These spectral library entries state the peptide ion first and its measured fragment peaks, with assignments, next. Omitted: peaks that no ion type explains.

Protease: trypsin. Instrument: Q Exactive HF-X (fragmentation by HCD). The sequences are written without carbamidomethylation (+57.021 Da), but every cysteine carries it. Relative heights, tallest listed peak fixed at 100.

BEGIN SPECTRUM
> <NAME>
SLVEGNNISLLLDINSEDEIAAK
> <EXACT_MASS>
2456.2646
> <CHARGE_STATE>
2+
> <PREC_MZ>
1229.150
(147.1144, 28.35)[y1] (201.1263, 58.59)[b2]
(218.1525, 19.97)[y2] (289.1923, 53.06)[y3]
(300.1959, 19.10)[b3] (342.2064, 27.70)[internal LVE]
(358.1644, 32.48)[internal DEI] (402.2728, 19.25)[y4]
(411.2292, 23.92)[b4-H2O] (415.1634, 25.40)[internal EGNN]
(429.2468, 34.21)[b4] (468.2485, 22.19)[b5-H2O]
(629.3208, 62.96)[y6-NH3] (697.3248, 40.41)[b7-NH3]
(714.3369, 35.34)[b7] (809.4190, 18.60)[b8-H2O]
(810.4059, 31.90)[b8-NH3] (827.4359, 66.29)[b8]
(862.4349, 23.38)[y8] (896.4694, 26.08)[b9-H2O]
(976.4669, 64.26)[y9] (1089.5437, 50.33)[y10]
(1186.5797, 53.10)[y11-H2O] (1204.5889, 100.00)[y11]
(1317.6694, 100.00)[y12] (1430.7521, 83.28)[y13]
(1543.8286, 33.86)[y14] (1630.8729, 94.54)[y15]
END SPECTRUM
Assignment confidence: 0.90

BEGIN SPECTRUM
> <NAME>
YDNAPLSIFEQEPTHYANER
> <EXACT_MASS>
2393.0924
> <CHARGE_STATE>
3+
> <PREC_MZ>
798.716
(110.0731, 7.14)[imm. H] (120.0827, 22.12)[imm. F]
(136.0777, 100.00)[imm. Y] (158.0947, 14.17)[y1-NH3]
(175.1216, 18.71)[y1] (183.1517, 18.45)[internal PL-CO]
(186.0902, 9.87)[internal NA] (201.1255, 4.74)[internal LS]
(211.1469, 13.79)[internal PL] (230.0808, 11.49)[internal DN]
(251.1056, 18.80)[a2] (258.1124, 5.29)[internal EQ]
(277.1223, 6.29)[internal FE] (279.1012, 40.37)[b2]
(280.1695, 12.07)[internal PLS-H2O] (298.1803, 20.52)[internal PLS]
(301.1184, 13.42)[internal DNA] (365.1501, 5.39)[a3]
(375.1353, 7.83)[b3-H2O] (393.1459, 63.84)[b3]
(405.1826, 4.07)[internal FEQ] (411.2671, 6.75)[internal PLSI]
(418.2090, 5.39)[y3] (436.1890, 17.69)[a4]
(447.1528, 3.90)[b4-NH3] (464.1824, 27.25)[b4]
(489.2487, 15.64)[y4] (494.2384, 7.61)[y8++]
(558.3376, 4.30)[internal PLSIF] (614.2850, 4.60)[y10-NH3++]
(652.3143, 17.21)[y5] (678.3098, 3.84)[y11-H2O++]
(760.8528, 26.03)[y12++] (789.3792, 11.45)[y6]
(817.3944, 12.01)[y13++] (852.4005, 3.94)[y14-NH3++]
(860.9113, 37.87)[y14++] (890.4192, 3.87)[y7]
(917.4565, 12.09)[y15++] (956.9794, 6.89)[y16-H2O++]
(957.4756, 11.92)[y16-NH3++] (965.9833, 93.33)[y16++]
(987.4776, 58.24)[y8] (1058.5289, 5.25)[y18++]
(1116.5245, 19.20)[y9] (1244.5812, 12.60)[y10]
(1373.6249, 10.25)[y11] (1520.6995, 13.87)[y12]
END SPECTRUM
Assignment confidence: 0.99

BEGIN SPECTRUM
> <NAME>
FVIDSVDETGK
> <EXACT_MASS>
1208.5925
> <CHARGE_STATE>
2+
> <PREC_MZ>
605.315
(120.0827, 64.36)[imm. F] (129.1040, 6.17)[y1-H2O]
(130.0880, 2.33)[y1-NH3] (147.1149, 5.86)[y1]
(185.1674, 4.55)[internal VI-CO] (186.1262, 1.49)[y2-H2O]
(187.1103, 2.15)[y2-NH3] (201.1262, 20.17)[internal ID-CO]
(203.0689, 1.39)[internal DS] (204.1376, 3.66)[y2]
(213.1628, 2.78)[internal VI] (219.1523, 100.00)[a2]
(229.1215, 18.23)[internal ID] (247.1476, 46.41)[b2]
(287.1784, 1.64)[y3-H2O] (305.1862, 11.47)[y3]
(316.1542, 2.62)[y6-NH3++] (328.1913, 4.34)[internal VID]
(416.2171, 3.48)[y4-H2O] (434.2301, 7.65)[y4]
(549.2584, 10.52)[y5] (648.3300, 5.18)[y6]
(735.3622, 22.28)[y7] (832.3748, 2.77)[y8-H2O]
(850.3907, 36.04)[y8] (945.4708, 3.73)[y9-H2O]
(963.4761, 61.28)[y9] (1062.5398, 3.29)[y10]
END SPECTRUM
Assignment confidence: 0.99